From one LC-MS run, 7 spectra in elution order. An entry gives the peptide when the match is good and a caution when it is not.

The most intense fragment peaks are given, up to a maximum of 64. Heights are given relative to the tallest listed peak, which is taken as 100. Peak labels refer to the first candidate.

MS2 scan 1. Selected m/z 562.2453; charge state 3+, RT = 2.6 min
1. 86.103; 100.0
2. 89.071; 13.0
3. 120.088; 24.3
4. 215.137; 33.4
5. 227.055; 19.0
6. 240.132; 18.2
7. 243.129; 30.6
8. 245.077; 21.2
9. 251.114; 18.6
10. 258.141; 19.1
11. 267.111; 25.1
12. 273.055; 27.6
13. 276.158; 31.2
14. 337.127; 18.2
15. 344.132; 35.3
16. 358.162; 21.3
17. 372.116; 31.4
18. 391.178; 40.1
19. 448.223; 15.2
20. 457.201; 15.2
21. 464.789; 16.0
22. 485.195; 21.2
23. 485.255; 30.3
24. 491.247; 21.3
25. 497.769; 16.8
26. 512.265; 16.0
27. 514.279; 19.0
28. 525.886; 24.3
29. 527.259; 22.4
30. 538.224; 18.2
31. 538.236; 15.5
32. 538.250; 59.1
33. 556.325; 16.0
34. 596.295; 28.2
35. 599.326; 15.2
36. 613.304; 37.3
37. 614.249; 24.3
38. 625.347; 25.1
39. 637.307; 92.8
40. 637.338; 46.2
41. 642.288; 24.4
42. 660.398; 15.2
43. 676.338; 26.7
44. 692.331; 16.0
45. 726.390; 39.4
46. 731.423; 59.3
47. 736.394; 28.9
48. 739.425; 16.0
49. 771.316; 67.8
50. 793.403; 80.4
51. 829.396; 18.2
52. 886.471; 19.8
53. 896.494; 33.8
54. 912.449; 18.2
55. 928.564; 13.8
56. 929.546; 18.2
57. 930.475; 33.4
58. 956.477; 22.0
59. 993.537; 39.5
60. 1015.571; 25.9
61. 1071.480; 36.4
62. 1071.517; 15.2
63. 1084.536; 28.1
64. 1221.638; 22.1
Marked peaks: {"y(5)": 637.307, "y(7)": 793.403, "y(4)": 538.250, "y(3)": 391.178, "a(3)": 344.132, "b(3)": 372.116, "y(2)": 276.158, "y(6)": 736.394, "b(2)": 273.055, "b(5)": 614.249, "y(8)": 956.477, "int(LED)": 358.162, "y(2)-H2O": 258.141, "y(9)": 1071.517}
Proposed peptides:
1. C(+39.99)EVLEDYGVVFDEK (75%)
Observed mass: 1683.714 Da

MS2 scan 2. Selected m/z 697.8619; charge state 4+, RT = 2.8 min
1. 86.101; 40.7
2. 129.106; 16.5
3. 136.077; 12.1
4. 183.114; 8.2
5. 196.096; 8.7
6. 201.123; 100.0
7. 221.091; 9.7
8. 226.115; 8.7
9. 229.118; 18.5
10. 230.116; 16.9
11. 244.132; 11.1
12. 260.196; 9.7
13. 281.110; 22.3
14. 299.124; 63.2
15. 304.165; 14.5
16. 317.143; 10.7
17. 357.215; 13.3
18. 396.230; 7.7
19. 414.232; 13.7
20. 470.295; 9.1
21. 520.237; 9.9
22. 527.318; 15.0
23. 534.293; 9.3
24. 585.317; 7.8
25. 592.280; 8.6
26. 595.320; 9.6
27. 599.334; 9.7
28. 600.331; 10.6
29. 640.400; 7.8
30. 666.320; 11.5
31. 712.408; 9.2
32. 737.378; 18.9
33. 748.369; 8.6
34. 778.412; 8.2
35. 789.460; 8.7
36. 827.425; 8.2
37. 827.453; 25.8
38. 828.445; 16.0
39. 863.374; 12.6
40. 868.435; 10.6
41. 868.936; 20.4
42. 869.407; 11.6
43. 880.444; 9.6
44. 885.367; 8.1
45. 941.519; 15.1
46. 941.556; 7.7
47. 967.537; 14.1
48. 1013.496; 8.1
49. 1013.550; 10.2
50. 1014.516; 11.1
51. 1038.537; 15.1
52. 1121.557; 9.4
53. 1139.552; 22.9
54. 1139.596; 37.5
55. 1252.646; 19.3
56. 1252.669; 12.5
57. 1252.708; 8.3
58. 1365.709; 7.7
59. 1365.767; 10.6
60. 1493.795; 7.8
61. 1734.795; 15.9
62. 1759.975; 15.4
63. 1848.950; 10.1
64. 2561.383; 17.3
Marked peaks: {"a(2)": 201.123, "b(7)": 827.453, "y(6)": 737.378, "b(2)": 229.118, "b(9)^2": 527.318, "b(7)^2": 414.232, "int(LDK)": 357.215, "imm Y": 136.077, "y(8)": 1013.550, "int(DQYI)": 520.237, "y(2)": 260.196, "y(4)-NH3": 534.293, "int(ILDK)": 470.295, "b(5)": 585.317}
Proposed peptides:
1. DILDKIELIGNENHGLYLADQYIK via the M+1 peak (60%)
2. DILDKIELIGNEN(+0.98)HGLYLADQYIK (10%)
3. DILDKIELIGN(+0.98)ENHGLYLADQYIK (5%)
Observed mass: 2787.418 Da (M+1 peak)

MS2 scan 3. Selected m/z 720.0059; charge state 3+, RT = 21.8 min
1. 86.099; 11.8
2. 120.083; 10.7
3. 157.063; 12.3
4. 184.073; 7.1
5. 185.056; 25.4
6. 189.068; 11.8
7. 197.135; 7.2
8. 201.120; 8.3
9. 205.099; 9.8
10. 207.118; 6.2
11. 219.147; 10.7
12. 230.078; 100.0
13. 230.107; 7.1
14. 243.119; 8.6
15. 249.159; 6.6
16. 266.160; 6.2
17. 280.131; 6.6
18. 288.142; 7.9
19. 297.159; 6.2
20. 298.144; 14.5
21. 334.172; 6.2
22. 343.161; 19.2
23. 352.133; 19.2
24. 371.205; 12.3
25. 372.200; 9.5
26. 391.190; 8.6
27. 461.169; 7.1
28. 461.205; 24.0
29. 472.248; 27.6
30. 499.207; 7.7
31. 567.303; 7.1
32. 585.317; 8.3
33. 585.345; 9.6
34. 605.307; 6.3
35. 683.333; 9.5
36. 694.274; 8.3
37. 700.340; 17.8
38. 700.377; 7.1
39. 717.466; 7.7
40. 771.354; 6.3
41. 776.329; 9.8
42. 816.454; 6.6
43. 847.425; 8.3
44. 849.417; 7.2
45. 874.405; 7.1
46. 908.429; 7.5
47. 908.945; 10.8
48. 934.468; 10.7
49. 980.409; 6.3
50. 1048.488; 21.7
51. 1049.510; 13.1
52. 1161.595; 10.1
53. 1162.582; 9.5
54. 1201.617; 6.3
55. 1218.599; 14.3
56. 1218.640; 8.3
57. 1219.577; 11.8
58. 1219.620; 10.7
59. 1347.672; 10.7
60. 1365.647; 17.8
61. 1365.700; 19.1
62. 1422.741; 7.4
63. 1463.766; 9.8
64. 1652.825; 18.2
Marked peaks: {"b(2)": 230.078, "y(4)": 472.248, "y(9)": 1048.488, "b(3)": 343.161, "int(YGM)": 352.133, "y(12)": 1365.700, "y(15)": 1652.825, "y(11)": 1218.599, "y(3)": 371.205, "imm L/I": 86.099, "int(GM)": 189.068, "imm F": 120.083, "y(8)": 934.468, "y(12)-H2O": 1347.672, "y(10)": 1161.595, "int(FG)": 205.099, "b(7)-NH3": 776.329, "y(5)": 585.345, "y(12)^2": 683.333, "b(6)": 694.274, "y(7)": 847.425, "y(16)^2": 908.429, "b(9)-NH3": 980.409, "y(2)-H2O": 266.160}
Proposed peptides:
1. NN(+0.98)LYGMVFGLNSFDITSHK (85%)
2. N(+0.98)NLYGMVFGLNSFDITSHK (15%)
Precursor error: -11.2 ppm | Matched intensity: 51% | Observed mass: 2156.996 Da

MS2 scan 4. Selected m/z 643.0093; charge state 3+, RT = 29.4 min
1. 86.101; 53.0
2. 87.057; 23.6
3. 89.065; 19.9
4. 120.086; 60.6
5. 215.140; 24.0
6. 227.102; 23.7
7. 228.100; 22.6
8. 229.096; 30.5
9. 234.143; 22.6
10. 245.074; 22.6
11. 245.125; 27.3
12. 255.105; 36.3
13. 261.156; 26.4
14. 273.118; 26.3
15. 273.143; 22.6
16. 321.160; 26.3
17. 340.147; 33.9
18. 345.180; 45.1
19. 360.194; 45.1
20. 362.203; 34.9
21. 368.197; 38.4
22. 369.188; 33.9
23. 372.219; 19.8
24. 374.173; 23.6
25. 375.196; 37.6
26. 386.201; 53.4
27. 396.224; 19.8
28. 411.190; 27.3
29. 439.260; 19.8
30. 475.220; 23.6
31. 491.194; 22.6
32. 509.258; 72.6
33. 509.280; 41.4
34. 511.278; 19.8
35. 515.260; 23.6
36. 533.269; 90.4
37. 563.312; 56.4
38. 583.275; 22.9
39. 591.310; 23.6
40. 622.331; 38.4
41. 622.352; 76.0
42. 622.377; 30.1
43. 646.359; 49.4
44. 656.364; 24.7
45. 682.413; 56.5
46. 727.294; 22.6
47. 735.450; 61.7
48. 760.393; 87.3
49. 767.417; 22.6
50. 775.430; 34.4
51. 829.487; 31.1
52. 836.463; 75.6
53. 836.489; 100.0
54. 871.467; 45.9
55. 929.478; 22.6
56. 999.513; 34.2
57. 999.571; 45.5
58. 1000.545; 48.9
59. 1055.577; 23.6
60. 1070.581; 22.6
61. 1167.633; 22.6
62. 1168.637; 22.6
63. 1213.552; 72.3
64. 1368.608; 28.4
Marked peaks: {"y(7)": 836.489, "b(4)": 533.269, "b(6)": 760.393, "y(5)": 622.352, "y(6)": 735.450, "b(3)": 386.201, "b(5)": 646.359, "y(3)-NH3": 345.180, "b(3)-H2O": 368.197, "b(2)-H2O": 255.105, "y(3)": 362.203, "a(2)": 245.125, "b(2)": 273.118, "b(4)-H2O": 515.260, "y(9)": 1070.581, "y(2)": 234.143, "y(10)": 1167.633, "y(10) iso1": 1168.637, "int(LNPA)": 396.224}
Proposed peptides:
1. (+57.02)-NTIFLNPAYTILFQSK (70%)
Observed mass: 1926.006 Da

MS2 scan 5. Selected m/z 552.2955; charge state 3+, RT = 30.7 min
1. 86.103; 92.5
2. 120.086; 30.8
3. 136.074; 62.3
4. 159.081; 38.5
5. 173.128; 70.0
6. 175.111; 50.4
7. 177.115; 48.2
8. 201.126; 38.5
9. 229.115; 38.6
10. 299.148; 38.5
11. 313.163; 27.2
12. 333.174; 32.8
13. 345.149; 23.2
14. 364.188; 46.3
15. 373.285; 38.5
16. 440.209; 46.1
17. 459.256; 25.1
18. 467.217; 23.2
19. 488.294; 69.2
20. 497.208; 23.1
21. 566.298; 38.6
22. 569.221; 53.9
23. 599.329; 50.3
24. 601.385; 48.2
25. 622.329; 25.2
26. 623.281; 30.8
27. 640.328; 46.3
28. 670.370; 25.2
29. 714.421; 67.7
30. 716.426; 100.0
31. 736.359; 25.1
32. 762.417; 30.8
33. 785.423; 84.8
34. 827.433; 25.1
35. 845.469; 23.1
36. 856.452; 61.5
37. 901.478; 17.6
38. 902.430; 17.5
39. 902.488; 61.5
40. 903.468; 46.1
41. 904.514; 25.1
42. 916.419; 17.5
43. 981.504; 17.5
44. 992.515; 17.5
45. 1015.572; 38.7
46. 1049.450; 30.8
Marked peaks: {"y(6)": 716.426, "a(2)": 173.128, "imm Y": 136.074, "y(8)": 902.488, "y(5)": 601.385, "b(3)": 364.188, "b(5)": 640.328, "y(9)": 1015.572, "b(2)": 201.126, "y(3)": 373.285, "b(5)-H2O": 622.329, "y(7)": 845.469}
Proposed peptides:
1. SIYYLLGEN(+0.98)LDLLK (98%)
Precursor error: -13.2 ppm | Matched intensity: 32% | Source protein: Chaperone protein HtpG (htpG, P56116) | Observed mass: 1653.865 Da

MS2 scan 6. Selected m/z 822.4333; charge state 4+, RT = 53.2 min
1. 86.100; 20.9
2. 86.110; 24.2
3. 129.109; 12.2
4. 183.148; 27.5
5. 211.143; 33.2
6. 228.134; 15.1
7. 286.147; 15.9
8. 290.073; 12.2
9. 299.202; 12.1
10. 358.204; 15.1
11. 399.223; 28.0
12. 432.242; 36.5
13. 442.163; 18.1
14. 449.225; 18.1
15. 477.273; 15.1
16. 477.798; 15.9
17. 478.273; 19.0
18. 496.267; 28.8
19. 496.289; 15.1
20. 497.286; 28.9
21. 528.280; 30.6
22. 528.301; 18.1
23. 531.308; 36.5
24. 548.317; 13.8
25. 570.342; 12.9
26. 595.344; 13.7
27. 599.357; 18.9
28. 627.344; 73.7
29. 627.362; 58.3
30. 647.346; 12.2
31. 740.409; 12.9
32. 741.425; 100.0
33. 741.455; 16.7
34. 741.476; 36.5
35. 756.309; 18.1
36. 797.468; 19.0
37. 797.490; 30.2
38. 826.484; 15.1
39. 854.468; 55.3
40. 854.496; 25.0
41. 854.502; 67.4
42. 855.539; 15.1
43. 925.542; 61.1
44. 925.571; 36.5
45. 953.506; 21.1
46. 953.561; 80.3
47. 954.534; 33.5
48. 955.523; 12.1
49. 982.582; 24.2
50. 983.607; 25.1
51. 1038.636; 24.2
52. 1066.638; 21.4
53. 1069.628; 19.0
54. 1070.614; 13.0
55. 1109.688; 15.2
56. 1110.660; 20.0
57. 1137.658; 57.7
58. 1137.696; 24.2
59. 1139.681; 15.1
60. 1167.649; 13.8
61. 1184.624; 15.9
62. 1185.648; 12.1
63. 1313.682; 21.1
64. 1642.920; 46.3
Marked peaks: {"b(10)": 953.561, "b(6)": 627.362, "b(12)": 1137.658, "y(4)": 432.242, "y(5)": 531.308, "y(9)": 925.571, "b(5)": 528.280, "int(IVAD)": 399.223, "b(9)": 854.496, "y(10)": 982.582, "a(11)": 1038.636, "b(11)": 1066.638, "y(13)": 1313.682, "b(8)": 797.468, "y(11)": 1069.628, "y(7)": 741.455, "int(GGI)": 228.134, "b(10)^2": 477.273, "a(9)": 826.484, "y(12)-NH3": 1167.649, "int(PIVADV)": 595.344}
Proposed peptides:
1. (+57.02)-RSGGIVIGGVIAPIFFATC(+57.02)EDSGALPIVADVK (25%)
Observed mass: 3285.704 Da

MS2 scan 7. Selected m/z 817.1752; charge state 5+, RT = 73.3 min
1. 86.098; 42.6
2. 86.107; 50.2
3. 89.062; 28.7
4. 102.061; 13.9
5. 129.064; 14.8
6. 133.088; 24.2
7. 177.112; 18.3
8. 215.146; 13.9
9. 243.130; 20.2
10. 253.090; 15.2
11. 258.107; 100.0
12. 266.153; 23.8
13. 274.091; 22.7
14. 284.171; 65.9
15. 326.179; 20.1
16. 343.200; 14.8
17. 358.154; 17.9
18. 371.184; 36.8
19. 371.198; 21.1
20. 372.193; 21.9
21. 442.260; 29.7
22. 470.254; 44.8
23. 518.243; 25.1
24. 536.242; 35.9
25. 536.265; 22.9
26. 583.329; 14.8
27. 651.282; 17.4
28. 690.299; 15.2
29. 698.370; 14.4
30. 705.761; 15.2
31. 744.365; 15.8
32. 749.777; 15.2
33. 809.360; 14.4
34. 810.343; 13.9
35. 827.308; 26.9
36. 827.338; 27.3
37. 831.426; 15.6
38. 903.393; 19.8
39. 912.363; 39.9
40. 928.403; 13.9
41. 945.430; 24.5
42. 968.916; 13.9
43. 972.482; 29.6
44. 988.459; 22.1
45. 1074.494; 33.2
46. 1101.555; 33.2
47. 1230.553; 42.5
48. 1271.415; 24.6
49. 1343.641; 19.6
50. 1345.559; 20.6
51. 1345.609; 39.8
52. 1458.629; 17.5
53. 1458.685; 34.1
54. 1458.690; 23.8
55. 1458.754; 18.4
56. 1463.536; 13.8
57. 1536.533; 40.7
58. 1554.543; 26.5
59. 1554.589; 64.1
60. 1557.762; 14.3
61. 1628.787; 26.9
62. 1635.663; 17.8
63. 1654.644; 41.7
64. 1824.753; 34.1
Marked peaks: {"b(3)": 258.107, "y(2)": 284.171, "y(13)": 1554.589, "b(5)": 470.254, "imm L/I": 86.098, "y(16)^2": 912.363, "y(4)-H2O": 518.243, "y(4)": 536.265, "b(4)": 371.198, "y(16)-H2O^2": 903.393, "y(5)": 651.282, "y(11)^2": 705.761, "b(2)": 129.064, "b(7)": 698.370}
Proposed peptides:
1. GAEIVLDGVEYMVLELEDILGIVGSGSC(+57.02)C(+57.02)HTNS(+27.99)HDHK (35%)
Observed mass: 4080.840 Da

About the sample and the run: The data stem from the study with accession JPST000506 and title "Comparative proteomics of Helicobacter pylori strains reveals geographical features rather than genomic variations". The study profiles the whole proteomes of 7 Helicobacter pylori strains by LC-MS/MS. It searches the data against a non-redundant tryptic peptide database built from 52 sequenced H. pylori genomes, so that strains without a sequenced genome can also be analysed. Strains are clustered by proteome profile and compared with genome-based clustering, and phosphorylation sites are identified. Conditions of this sample: organism: Helicobacter pylori. Protein cleavage by trypsin.